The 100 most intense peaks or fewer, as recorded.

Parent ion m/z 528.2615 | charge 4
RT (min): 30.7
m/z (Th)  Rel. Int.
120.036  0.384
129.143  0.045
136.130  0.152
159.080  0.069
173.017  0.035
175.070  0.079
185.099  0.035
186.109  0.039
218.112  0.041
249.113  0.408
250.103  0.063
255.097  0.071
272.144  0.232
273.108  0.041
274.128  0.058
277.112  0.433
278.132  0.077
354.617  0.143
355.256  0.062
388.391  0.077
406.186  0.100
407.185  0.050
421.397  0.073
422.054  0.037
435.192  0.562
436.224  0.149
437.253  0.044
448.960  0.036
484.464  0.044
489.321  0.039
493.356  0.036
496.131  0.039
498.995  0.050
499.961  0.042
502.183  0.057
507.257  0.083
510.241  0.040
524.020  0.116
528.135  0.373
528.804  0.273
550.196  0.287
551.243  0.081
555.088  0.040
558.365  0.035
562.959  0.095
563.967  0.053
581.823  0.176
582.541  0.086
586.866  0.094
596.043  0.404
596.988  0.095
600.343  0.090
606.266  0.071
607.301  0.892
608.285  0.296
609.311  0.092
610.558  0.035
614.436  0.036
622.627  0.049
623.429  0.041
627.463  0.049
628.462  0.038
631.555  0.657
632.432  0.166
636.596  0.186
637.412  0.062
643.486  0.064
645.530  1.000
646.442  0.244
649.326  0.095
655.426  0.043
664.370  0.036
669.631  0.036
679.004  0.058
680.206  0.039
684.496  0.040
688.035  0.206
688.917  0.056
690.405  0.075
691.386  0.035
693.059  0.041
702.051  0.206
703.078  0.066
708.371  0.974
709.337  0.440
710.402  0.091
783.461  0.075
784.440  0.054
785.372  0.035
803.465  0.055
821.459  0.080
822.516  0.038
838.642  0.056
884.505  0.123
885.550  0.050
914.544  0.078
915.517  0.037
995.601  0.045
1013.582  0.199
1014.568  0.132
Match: FEETKTHGPYVITGDYPR, tentative, 60%; else something unlisted, tentative, 40%
Identified fragments: no ion series assigned

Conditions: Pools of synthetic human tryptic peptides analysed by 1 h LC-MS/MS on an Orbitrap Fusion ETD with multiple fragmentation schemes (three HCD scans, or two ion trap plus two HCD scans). Conditions of this sample: run type: standard. Spectra were acquired by HCD fragmentation. No biological sample was used; the peptides were synthesised.